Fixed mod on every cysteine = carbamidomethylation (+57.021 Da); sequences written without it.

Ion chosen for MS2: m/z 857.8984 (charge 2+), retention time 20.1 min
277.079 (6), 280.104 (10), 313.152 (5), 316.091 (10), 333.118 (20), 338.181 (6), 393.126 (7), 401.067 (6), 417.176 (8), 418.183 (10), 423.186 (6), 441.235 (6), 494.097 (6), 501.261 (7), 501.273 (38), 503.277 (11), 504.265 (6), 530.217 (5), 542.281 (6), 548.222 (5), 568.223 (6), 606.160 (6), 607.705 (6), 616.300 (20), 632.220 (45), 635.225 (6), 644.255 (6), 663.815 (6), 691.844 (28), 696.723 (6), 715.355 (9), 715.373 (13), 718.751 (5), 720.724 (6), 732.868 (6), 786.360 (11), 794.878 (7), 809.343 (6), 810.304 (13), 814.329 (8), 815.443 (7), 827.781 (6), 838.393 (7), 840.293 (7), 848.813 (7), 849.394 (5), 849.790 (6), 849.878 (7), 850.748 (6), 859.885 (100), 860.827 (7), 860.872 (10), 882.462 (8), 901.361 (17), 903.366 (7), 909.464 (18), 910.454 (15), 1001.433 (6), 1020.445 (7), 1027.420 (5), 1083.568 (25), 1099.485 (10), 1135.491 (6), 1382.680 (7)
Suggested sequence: M(+15.99)GQPSDPTAVVDPQTR
Probability correct: 0.90
PTMs: oxidation on M1
Elemental formula: C70H115N21O27S
Calculated mass: 1713.7992 Da
Error: -9.9 ppm
Matched intensity: 33%
Cleavages seen: 6 of 15
Measured neutral mass: 1713.782 Da
Assignments: 316.091 [b3-NH3], 333.118 [b3], 501.273 [y4], 542.281 [y10²⁺], 616.300 [y5], 632.220 [b6], 691.844 [y13²⁺], 715.373 [y6], 849.394 [precursor-NH3²⁺], 901.361 [b9], 1083.568 [y10], 1382.680 [y13]

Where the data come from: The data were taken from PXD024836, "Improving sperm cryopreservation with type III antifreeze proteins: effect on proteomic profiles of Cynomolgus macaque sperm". Experimental condition: organism: Macaca fascicularis; material: sperm. The sample was digested using trypsin. Data were collected on timsTOF Pro.